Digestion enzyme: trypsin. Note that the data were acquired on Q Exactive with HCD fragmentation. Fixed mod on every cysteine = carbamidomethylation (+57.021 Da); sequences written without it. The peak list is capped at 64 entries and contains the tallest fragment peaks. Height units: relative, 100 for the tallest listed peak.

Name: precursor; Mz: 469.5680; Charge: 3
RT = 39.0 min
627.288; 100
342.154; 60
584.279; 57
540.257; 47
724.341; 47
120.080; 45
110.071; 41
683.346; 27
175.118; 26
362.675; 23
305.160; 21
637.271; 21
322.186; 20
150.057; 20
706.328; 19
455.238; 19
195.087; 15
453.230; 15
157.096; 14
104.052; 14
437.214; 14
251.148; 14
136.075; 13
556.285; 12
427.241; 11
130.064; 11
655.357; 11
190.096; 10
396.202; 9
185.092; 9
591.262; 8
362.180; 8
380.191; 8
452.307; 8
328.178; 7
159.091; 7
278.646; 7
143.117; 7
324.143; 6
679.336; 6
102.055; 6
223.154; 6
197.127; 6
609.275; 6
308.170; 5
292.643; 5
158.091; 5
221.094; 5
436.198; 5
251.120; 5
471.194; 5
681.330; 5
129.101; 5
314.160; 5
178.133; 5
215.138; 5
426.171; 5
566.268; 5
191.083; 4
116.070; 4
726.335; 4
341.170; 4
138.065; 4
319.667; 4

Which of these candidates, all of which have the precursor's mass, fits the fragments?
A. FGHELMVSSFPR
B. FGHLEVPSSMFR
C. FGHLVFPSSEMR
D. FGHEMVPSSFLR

B, namely FGHLEVPSSMFR. Matched b and y ions per candidate: 5 for A, 12 for B, 5 for C and 3 for D.

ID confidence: 0.99
What each peak is: {"627.288": "y5", "342.154": "b3", "584.279": "b5", "540.257": "y4", "724.341": "y6", "120.080": "F immonium", "110.071": "H immonium", "683.346": "b6", "175.118": "y1", "362.675": "y6(2+)", "305.160": "y2-NH3", "322.186": "y2", "706.328": "y6-H2O", "455.238": "b4", "195.087": "internal GH", "453.230": "y3", "157.096": "internal PS-CO", "104.052": "M immonium", "437.214": "internal GHLE", "251.148": "internal HL", "556.285": "a5", "427.241": "a4", "655.357": "a6", "185.092": "internal PS", "362.180": "internal HLE-H2O", "380.191": "internal HLE", "324.143": "b3-H2O", "102.055": "E immonium", "223.154": "internal HL-CO", "197.127": "internal VP", "609.275": "y5-H2O", "308.170": "internal GHL", "292.643": "b5(2+)", "158.091": "y1-NH3", "436.198": "y3-NH3", "314.160": "a3", "566.268": "b5-H2O"}